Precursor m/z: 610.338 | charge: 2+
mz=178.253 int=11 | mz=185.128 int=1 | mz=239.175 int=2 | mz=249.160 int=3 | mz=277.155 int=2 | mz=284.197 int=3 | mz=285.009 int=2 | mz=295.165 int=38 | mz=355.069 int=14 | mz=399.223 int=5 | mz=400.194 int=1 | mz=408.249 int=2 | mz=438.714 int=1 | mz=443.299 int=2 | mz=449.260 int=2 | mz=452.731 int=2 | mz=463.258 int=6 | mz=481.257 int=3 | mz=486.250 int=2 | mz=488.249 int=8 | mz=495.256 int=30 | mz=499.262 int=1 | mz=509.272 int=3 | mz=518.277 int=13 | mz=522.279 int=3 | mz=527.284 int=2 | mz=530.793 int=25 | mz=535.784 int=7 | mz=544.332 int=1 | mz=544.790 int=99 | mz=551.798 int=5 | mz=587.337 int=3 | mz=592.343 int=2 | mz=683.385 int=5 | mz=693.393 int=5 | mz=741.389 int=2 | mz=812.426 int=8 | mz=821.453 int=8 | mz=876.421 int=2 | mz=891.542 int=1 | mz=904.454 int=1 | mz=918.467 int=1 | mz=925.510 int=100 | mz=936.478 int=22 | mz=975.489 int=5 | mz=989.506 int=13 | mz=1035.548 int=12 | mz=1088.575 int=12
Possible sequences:
  ALVDQRELYL (0.99)
PTMs: none | Chemical formula: C55H90N14O17 | Calculated monoisotopic mass: 1218.6608 Da | Intensity explained: 71% | Protein's organism: Homo sapiens | Precursor neutral mass: 1218.661 Da | Order not shown by the fragments: A1-L2
Matched peaks:
mz=178.253 int=11 "?" | mz=185.128 int=1 "b2" | mz=239.175 int=2 "?" | mz=249.160 int=3 "?" | mz=277.155 int=2 "y2-H2O" | mz=284.197 int=3 "b3" | mz=285.009 int=2 "?" | mz=295.165 int=38 "y2" | mz=355.069 int=14 "?" | mz=399.223 int=5 "b4" | mz=400.194 int=1 "internal-DQR" | mz=408.249 int=2 "y3" | mz=438.714 int=1 "?" | mz=443.299 int=2 "?" | mz=449.260 int=2 "?" | mz=452.731 int=2 "?" | mz=463.258 int=6 "b8^2" | mz=481.257 int=3 "?" | mz=486.250 int=2 "?" | mz=488.249 int=8 "?" | mz=495.256 int=30 "?" | mz=499.262 int=1 "internal-VDQR" | mz=509.272 int=3 "b5-H2O" | mz=518.277 int=13 "y8^2" | mz=522.279 int=3 "?" | mz=527.284 int=2 "b5" | mz=530.793 int=25 "?" | mz=535.784 int=7 "b9-H2O^2" | mz=544.332 int=1 "?" | mz=544.790 int=99 "b9^2" | mz=551.798 int=5 "?" | mz=587.337 int=3 "?" | mz=592.343 int=2 "?" | mz=683.385 int=5 "b6" | mz=693.393 int=5 "y5" | mz=741.389 int=2 "?" | mz=812.426 int=8 "b7" | mz=821.453 int=8 "y6" | mz=876.421 int=2 "?" | mz=891.542 int=1 "?" | mz=904.454 int=1 "?" | mz=918.467 int=1 "y7-H2O" | mz=925.510 int=100 "b8" | mz=936.478 int=22 "y7" | mz=975.489 int=5 "?" | mz=989.506 int=13 "?" | mz=1035.548 int=12 "y8" | mz=1088.575 int=12 "b9"

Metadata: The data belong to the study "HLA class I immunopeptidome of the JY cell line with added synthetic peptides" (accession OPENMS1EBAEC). Source organism: Homo sapiens. The sample: strain: JY cell line. Take into account that no protease digestion was applied to these peptides. The method of fragmentation was CID.